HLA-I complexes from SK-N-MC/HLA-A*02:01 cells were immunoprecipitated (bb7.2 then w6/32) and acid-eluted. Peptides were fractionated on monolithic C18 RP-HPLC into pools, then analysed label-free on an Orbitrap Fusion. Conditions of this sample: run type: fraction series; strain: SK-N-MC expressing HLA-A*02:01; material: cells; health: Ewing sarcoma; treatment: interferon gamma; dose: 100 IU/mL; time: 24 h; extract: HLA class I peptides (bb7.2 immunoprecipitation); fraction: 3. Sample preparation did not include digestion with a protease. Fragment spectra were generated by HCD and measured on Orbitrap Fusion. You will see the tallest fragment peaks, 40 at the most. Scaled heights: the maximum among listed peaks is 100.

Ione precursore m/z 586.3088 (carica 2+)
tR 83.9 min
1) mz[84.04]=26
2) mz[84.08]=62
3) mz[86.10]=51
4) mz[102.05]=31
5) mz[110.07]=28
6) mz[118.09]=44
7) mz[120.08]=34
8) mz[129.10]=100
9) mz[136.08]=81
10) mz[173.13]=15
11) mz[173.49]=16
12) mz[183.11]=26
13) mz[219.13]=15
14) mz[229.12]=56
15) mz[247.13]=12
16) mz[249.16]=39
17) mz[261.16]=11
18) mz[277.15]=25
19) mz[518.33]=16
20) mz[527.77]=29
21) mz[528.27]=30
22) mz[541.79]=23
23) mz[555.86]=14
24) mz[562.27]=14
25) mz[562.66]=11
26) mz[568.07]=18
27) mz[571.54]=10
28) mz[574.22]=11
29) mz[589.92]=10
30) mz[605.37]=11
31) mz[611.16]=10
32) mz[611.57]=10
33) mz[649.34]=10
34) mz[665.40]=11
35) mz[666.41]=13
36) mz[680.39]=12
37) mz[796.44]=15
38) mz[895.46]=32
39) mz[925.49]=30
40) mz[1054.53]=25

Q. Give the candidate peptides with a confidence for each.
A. YLKIFMEEV
How sure: 99%

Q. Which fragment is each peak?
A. imm(E-H2O) at 84.04, imm(K-NH3) at 84.08, imm(L/I) at 86.10, imm(E) at 102.05, y1 at 118.09, imm(F) at 120.08, imm(Y) at 136.08, y2-H2O at 229.12, y2 at 247.13, a2 at 249.16, IF internal at 261.16, b2 at 277.15, b4 at 518.33, b8^2+ at 527.77, b8^2+ isotope at 528.27, b5 at 665.40, b6 at 796.44, y7 at 895.46, b7 at 925.49, b8 at 1054.53

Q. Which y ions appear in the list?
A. y1, y2 and y7.

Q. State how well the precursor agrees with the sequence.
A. From the calculated m/z, 586.3070, an error of +3.0 ppm follows.

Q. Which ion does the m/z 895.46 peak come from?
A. At m/z 895.46: y7, corresponding to the last 7 residues (KIFMEEV), charge 1+.

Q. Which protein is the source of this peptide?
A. Mitogen-activated protein kinase kinase kinase 6 (MAP3K6, O95382), residues 717 to 725.